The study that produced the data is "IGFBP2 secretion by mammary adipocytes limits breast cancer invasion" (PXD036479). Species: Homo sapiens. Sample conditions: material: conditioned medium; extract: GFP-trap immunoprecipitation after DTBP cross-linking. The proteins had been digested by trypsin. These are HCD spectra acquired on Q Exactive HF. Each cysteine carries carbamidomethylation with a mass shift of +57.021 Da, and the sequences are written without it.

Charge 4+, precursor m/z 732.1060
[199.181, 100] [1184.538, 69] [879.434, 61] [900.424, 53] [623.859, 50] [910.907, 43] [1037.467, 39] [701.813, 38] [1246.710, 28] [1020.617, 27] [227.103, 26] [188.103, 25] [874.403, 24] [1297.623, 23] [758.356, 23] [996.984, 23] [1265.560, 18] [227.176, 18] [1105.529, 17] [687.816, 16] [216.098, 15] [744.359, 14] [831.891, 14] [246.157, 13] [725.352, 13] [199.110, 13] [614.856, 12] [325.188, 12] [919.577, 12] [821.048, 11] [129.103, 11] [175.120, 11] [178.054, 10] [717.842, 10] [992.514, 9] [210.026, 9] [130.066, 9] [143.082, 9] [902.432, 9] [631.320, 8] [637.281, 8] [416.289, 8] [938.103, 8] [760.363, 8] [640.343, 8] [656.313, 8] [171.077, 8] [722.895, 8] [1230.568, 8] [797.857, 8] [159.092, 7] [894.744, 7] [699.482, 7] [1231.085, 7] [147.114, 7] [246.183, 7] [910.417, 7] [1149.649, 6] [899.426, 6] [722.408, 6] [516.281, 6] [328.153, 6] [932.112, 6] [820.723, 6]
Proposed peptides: {"LIQ[Ammonia-loss]GAPTIRGDPECHLFYNEQQEAR": 0.70, "something else": 0.30}
Precursor neutral mass: 2924.395 Da
Fragment matches: 199.181 (a2), 1184.538 (y9), 900.424 (y23^3+), 910.907 (y14^2+), 1037.467 (y8), 227.103 (internal PE), 188.103 (y3^2+), 874.403 (y7), 1297.623 (y10), 227.176 (b2), 246.157 (y2), 199.110 (internal PT), 175.120 (y1), 717.842 (y11^2+), 631.320 (y5), 637.281 (internal PECHL), 938.103 (y24^3+), 760.363 (y6), 640.343 (internal PTIRGD), 1230.568 (y20^2+), 797.857 (y12^2+), 820.723 (y20^3+)